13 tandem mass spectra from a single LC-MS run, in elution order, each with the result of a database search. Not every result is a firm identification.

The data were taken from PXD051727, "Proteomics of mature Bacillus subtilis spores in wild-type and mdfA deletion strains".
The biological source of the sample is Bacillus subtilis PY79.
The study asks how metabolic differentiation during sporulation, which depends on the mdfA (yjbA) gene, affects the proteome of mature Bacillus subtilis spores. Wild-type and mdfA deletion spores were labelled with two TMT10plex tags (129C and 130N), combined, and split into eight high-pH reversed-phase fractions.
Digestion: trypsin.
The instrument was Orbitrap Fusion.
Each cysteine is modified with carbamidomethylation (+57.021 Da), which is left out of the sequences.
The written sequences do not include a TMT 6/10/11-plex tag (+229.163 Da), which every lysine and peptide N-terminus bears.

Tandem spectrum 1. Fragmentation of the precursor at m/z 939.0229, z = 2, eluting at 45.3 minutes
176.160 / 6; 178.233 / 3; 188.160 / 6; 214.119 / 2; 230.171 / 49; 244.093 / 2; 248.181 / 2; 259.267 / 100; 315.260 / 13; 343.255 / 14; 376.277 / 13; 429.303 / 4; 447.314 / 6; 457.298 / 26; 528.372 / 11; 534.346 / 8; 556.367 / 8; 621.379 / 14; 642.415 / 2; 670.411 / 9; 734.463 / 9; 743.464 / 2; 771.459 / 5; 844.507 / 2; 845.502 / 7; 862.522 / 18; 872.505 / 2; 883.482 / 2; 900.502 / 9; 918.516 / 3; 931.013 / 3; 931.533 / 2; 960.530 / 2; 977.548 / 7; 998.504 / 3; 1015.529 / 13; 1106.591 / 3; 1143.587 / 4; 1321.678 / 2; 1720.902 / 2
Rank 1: INVNTEN(+0.98)QISSAK
Match probability: 0.99
Peak assignments: {"214.119": "internal NV", "230.171": "cleaved tag", "244.093": "internal N(+0.98)Q", "315.260": "a(1)", "343.255": "b(1)", "376.277": "y(1)", "429.303": "a(2)", "447.314": "y(2)", "457.298": "b(2)", "528.372": "a(3)", "534.346": "y(3)", "556.367": "b(3)", "621.379": "y(4)", "642.415": "a(4)", "670.411": "b(4)", "734.463": "y(5)", "743.464": "a(5)", "771.459": "b(5)", "844.507": "y(6)-H2O", "845.502": "y(6)-NH3", "862.522": "y(6)", "872.505": "a(6)", "883.482": "b(6)-NH3", "900.502": "b(6)", "960.530": "y(7)-NH3", "977.548": "y(7)", "998.504": "b(7)-NH3", "1015.529": "b(7)", "1106.591": "y(8)", "1143.587": "b(8)", "1321.678": "y(10)"}

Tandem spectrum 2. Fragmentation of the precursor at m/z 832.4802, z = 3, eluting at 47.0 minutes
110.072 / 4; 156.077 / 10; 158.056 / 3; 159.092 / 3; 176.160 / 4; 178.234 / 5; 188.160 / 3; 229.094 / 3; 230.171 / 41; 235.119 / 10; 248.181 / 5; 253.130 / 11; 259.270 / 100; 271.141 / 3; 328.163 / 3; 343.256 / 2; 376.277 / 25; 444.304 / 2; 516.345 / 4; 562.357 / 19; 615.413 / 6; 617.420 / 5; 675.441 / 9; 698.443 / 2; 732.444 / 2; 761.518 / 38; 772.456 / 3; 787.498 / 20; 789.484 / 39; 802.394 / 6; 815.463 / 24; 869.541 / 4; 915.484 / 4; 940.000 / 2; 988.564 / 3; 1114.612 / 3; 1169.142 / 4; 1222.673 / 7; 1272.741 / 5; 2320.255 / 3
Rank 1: WQEEIKPHQQDLQK selected as M+1
Match probability: 0.90
Peak assignments: {"110.072": "immonium H", "159.092": "immonium W", "230.171": "cleaved tag", "376.277": "y(1)", "617.420": "y(3)", "732.444": "y(4)", "802.394": "b(4)", "915.484": "b(5)", "988.564": "y(6)", "1222.673": "y(8)", "1272.741": "b(6)"}

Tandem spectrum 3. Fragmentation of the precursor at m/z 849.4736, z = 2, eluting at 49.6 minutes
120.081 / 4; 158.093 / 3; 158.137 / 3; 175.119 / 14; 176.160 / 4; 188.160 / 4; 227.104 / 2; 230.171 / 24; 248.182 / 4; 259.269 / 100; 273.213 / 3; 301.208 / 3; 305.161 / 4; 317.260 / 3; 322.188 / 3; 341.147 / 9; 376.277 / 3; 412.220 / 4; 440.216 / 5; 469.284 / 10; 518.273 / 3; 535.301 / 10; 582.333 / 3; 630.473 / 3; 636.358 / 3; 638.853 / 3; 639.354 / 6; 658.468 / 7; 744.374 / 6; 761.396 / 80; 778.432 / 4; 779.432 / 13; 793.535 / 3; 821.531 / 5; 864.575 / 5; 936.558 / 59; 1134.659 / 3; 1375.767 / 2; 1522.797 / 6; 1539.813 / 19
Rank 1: AKYDPENVFR selected as M+1
Match probability: 0.99
Peak assignments: {"120.081": "immonium F", "158.093": "y(1)-NH3", "175.119": "y(1)", "227.104": "internal PE", "230.171": "cleaved tag", "273.213": "a(1)", "301.208": "b(1)", "305.161": "y(2)-NH3", "322.188": "y(2)", "341.147": "internal PEN", "440.216": "internal PENV", "518.273": "y(4)-NH3", "535.301": "y(4)", "630.473": "a(2)", "636.358": "internal KYD", "638.853": "b(7)++", "639.354": "b(7)++ isotope", "658.468": "b(2)", "744.374": "y(6)-NH3", "761.396": "y(6)", "793.535": "a(3)", "821.531": "b(3)", "936.558": "b(4)", "1375.767": "b(8)"}

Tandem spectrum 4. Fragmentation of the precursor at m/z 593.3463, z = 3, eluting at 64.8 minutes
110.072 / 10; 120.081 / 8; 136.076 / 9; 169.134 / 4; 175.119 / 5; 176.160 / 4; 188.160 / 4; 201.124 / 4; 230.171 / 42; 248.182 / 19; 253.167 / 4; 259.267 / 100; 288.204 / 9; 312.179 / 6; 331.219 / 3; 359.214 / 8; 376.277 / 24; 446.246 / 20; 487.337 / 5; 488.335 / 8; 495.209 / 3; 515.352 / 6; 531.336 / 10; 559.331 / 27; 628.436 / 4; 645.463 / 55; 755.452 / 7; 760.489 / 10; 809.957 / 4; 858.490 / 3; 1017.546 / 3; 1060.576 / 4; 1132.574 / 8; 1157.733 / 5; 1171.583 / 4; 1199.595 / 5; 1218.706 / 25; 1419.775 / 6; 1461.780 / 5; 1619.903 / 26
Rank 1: ESIPVFDDIRK selected as M+1
Match probability: 0.99
Peak assignments: {"120.081": "immonium F", "201.124": "internal SI", "230.171": "cleaved tag", "331.219": "a(1)", "359.214": "b(1)", "376.277": "y(1)", "446.246": "b(2)", "515.352": "y(2)-NH3", "531.336": "a(3)", "559.331": "b(3)", "628.436": "y(3)-NH3", "645.463": "y(3)", "755.452": "b(5)", "760.489": "y(4)", "858.490": "y(5)-NH3", "1017.546": "b(7)", "1132.574": "b(8)", "1218.706": "y(8)"}

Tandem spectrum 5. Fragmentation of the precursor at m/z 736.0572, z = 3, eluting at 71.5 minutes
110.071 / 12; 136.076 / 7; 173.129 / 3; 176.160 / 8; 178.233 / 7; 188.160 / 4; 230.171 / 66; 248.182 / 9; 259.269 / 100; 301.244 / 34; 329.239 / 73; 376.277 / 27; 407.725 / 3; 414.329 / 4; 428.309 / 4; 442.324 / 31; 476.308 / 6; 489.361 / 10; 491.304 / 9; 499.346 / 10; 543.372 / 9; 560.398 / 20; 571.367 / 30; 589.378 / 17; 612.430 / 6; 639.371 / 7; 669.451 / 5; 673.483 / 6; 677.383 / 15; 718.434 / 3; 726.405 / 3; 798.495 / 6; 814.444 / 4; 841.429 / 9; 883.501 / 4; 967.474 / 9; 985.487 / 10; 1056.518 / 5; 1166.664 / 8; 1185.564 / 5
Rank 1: VFYSDSGAEAM(+15.99)EIALK selected as M+1
Match probability: 0.99
Peak assignments: {"136.076": "immonium Y", "230.171": "cleaved tag", "301.244": "a(1)", "329.239": "b(1)", "376.277": "y(1)", "476.308": "b(2)", "489.361": "y(2)", "543.372": "y(3)-NH3", "560.398": "y(3)", "639.371": "b(3)", "673.483": "y(4)", "726.405": "b(4)", "841.429": "b(5)", "967.474": "b(7)-H2O", "985.487": "b(7)", "1056.518": "b(8)", "1185.564": "b(9)"}

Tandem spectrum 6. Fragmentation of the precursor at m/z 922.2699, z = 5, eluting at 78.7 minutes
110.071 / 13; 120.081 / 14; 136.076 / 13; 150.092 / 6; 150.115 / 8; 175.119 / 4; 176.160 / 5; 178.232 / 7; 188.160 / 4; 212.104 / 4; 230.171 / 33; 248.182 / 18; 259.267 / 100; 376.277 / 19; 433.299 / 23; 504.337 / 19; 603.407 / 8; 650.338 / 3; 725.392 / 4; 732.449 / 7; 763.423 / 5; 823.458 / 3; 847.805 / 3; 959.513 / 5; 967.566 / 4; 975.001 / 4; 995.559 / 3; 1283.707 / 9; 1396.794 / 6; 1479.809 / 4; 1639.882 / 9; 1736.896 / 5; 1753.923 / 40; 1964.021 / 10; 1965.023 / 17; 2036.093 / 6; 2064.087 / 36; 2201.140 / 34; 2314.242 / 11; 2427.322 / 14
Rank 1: ETHKAEEIENNPNVHILLGYDCEGFGDAYVEVAGK selected as M+2
Match probability: 0.90
Peak assignments: {"110.071": "immonium H", "120.081": "immonium F", "136.076": "immonium Y", "212.104": "internal NP", "230.171": "cleaved tag", "376.277": "y(1)", "433.299": "y(2)", "504.337": "y(3)", "603.407": "y(4)", "732.449": "y(5)", "763.423": "b(9)++", "1283.707": "b(7)", "1396.794": "b(8)", "1639.882": "b(10)", "1736.896": "b(11)-NH3", "1753.923": "b(11)", "1965.023": "b(13)", "2036.093": "a(14)", "2064.087": "b(14)", "2201.140": "b(15)", "2314.242": "b(16)", "2427.322": "b(17)"}

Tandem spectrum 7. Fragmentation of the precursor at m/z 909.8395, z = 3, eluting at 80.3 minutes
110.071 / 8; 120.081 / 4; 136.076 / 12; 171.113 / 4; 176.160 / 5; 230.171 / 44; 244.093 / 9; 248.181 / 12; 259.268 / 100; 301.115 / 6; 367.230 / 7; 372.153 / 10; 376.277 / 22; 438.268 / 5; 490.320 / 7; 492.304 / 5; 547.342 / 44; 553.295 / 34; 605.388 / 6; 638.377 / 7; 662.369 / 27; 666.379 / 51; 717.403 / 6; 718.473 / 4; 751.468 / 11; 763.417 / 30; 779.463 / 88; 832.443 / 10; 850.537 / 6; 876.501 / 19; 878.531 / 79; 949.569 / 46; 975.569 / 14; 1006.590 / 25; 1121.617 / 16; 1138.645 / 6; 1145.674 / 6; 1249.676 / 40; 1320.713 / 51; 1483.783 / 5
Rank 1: HADIIVAGN(+0.98)QAYVAVVLTN(+0.98)GNK
Match probability: 0.95
Peak assignments: {"110.071": "immonium H", "136.076": "immonium Y", "171.113": "internal VA", "230.171": "cleaved tag", "244.093": "internal N(+0.98)Q", "301.115": "internal GN(+0.98)Q", "367.230": "b(1)", "372.153": "internal AGN(+0.98)Q", "376.277": "y(1)", "438.268": "b(2)", "490.320": "y(2)", "547.342": "y(3)", "553.295": "b(3)", "662.369": "y(4)", "666.379": "b(4)", "751.468": "a(5)", "763.417": "y(5)", "779.463": "b(5)", "850.537": "a(6)", "876.501": "y(6)", "878.531": "b(6)", "949.569": "b(7)", "975.569": "y(7)", "1006.590": "b(8)", "1121.617": "b(9)", "1145.674": "y(9)", "1249.676": "b(10)", "1320.713": "b(11)", "1483.783": "b(12)"}

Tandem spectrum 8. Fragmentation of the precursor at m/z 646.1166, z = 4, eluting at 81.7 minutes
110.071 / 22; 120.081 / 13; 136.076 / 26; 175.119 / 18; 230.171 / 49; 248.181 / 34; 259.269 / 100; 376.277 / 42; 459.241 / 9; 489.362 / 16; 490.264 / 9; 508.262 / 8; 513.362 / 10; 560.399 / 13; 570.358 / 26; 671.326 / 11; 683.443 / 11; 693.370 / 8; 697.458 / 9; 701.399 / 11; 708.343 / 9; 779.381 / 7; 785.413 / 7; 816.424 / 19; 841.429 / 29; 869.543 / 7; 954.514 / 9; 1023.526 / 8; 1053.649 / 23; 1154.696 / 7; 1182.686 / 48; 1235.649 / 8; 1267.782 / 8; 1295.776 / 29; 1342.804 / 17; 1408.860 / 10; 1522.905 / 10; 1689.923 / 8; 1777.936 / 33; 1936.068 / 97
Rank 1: HKTLDEIINELN(+0.98)AVNLER selected as M+1
Match probability: 0.65
Other candidates: other (0.35)
Peak assignments: {"110.071": "immonium H", "175.119": "y(1)", "230.171": "cleaved tag", "701.399": "y(6)", "816.424": "y(7)", "1053.649": "b(5)", "1154.696": "a(6)", "1182.686": "b(6)", "1267.782": "a(7)", "1295.776": "b(7)", "1408.860": "b(8)", "1522.905": "b(9)"}

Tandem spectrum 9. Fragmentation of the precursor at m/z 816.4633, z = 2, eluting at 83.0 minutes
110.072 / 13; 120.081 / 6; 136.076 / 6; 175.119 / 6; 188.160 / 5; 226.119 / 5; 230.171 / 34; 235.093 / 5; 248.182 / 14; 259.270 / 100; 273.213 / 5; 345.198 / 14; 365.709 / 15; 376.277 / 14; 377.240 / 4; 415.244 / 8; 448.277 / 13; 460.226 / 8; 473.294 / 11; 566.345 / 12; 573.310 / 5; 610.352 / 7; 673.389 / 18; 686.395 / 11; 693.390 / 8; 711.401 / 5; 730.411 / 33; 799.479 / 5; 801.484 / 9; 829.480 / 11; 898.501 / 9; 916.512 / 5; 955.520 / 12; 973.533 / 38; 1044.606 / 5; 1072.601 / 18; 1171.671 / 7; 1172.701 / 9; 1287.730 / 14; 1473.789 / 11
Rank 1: N(+0.98)DLLITSVLSGNR
Match probability: 0.85
Other candidates: other (0.15)
Peak assignments: {"175.119": "y(1)", "230.171": "cleaved tag", "345.198": "b(1)", "460.226": "b(2)", "573.310": "b(3)", "686.395": "b(4)", "799.479": "b(5)", "1172.701": "y(11)", "1287.730": "y(12)"}

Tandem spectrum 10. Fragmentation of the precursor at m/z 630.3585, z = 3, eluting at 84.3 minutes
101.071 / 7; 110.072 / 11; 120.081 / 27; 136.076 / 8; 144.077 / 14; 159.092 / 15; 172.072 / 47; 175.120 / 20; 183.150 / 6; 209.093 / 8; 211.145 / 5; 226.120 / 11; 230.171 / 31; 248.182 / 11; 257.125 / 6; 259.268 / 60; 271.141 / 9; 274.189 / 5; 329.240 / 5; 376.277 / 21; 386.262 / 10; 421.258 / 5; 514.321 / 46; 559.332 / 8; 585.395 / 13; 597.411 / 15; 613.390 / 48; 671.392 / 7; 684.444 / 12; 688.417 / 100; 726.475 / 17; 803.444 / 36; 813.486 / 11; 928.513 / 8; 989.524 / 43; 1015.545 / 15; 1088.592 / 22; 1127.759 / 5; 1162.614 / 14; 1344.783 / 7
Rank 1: GVQVIFSDESPIVIR selected as M+1
Match probability: 0.90
Peak assignments: {"101.071": "immonium Q", "120.081": "immonium F", "175.120": "y(1)", "230.171": "cleaved tag", "386.262": "b(2)", "514.321": "b(3)", "585.395": "a(4)", "597.411": "y(5)", "613.390": "b(4)", "684.444": "y(6)", "726.475": "b(5)", "813.486": "y(7)", "928.513": "y(8)", "1015.545": "y(9)", "1162.614": "y(10)"}

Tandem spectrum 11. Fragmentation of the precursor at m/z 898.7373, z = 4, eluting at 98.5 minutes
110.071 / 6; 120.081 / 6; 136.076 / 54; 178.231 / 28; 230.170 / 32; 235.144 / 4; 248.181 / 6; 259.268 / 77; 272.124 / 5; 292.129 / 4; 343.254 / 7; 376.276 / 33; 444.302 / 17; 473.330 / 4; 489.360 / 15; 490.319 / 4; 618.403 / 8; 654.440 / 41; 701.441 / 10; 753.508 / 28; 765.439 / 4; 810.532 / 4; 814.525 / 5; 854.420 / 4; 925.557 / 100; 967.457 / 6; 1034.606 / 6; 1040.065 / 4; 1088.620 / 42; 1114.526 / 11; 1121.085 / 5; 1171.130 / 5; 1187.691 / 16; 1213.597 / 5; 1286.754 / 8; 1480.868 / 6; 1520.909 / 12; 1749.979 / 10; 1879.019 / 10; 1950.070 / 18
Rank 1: ITPLVGDYVVYQAENDKEGYLM(+15.99)EIK selected as M+1
Match probability: 0.90
Other candidates: ITPLVGDYVVYQAEN(+0.98)DKEGYLM(+15.99)EIK (0.10)
Deamidation and a 13C precursor both add about 1 Da.
Peak assignments, taking the likeliest candidate: {"136.076": "immonium Y", "230.170": "cleaved tag", "272.124": "internal VGD", "292.129": "internal YQ", "343.254": "b(1)", "376.276": "y(1)", "444.302": "b(2)", "489.360": "y(2)", "618.403": "y(3)", "654.440": "b(4)", "701.441": "y(4)-CH4SO", "753.508": "b(5)", "765.439": "y(4)", "810.532": "b(6)", "814.525": "y(5)-CH4SO", "925.557": "b(7)", "1034.606": "y(7)-CH4SO", "1088.620": "b(8)", "1187.691": "b(9)", "1286.754": "b(10)", "1520.909": "y(9)-CH4SO", "1749.979": "y(11)-CH4SO", "1879.019": "y(12)-CH4SO", "1950.070": "y(13)-CH4SO"}

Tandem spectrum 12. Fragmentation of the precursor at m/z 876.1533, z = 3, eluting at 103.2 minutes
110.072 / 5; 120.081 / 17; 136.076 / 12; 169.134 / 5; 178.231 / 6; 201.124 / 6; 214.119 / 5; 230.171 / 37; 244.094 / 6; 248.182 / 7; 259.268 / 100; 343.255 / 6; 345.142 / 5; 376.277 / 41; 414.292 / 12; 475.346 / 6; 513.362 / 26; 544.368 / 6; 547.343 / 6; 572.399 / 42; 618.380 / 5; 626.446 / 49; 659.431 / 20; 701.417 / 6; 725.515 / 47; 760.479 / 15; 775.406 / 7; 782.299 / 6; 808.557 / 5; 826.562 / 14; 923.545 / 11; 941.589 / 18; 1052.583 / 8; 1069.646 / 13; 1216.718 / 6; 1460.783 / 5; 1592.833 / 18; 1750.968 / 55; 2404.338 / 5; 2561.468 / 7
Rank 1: IAVLVTDQFEDIEYTSPVK selected as M+1
Match probability: 0.99
Peak assignments: {"120.081": "immonium F", "136.076": "immonium Y", "201.124": "internal VT", "230.171": "cleaved tag", "244.094": "internal DQ", "343.255": "b(1)", "345.142": "internal TDQ", "376.277": "y(1)", "414.292": "b(2)", "475.346": "y(2)", "513.362": "b(3)", "572.399": "y(3)", "626.446": "b(4)", "659.431": "y(4)", "725.515": "b(5)", "760.479": "y(5)", "808.557": "b(6)-H2O", "826.562": "b(6)", "923.545": "y(6)", "941.589": "b(7)", "1052.583": "y(7)", "1069.646": "b(8)", "1216.718": "b(9)", "1460.783": "b(11)"}

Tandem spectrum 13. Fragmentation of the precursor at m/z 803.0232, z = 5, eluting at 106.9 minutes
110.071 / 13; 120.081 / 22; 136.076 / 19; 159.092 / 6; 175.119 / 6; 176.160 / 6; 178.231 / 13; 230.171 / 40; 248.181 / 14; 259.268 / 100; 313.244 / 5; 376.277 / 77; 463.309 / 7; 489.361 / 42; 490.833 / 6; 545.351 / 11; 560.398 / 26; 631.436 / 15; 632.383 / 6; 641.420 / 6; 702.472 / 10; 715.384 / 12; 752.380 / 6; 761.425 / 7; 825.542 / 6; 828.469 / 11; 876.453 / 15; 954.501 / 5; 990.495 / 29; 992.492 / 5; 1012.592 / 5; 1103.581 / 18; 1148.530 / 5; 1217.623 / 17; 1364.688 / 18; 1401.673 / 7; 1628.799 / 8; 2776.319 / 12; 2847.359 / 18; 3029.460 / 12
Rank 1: TTISEN(+0.98)NLNFYM(+15.99)TAAAELLEDHDAVTVVAAAIK
Match probability: 0.90
Peak assignments: {"110.071": "immonium H", "120.081": "immonium F", "136.076": "immonium Y", "230.171": "cleaved tag", "376.277": "y(1)", "489.361": "y(2)", "545.351": "b(3)", "560.398": "y(3)", "631.436": "y(4)", "632.383": "b(4)", "702.472": "y(5)", "761.425": "b(5)", "876.453": "b(6)", "990.495": "b(7)", "1103.581": "b(8)", "1217.623": "b(9)", "1364.688": "b(10)", "2776.319": "b(23)-CH4SO", "2847.359": "b(24)-CH4SO"}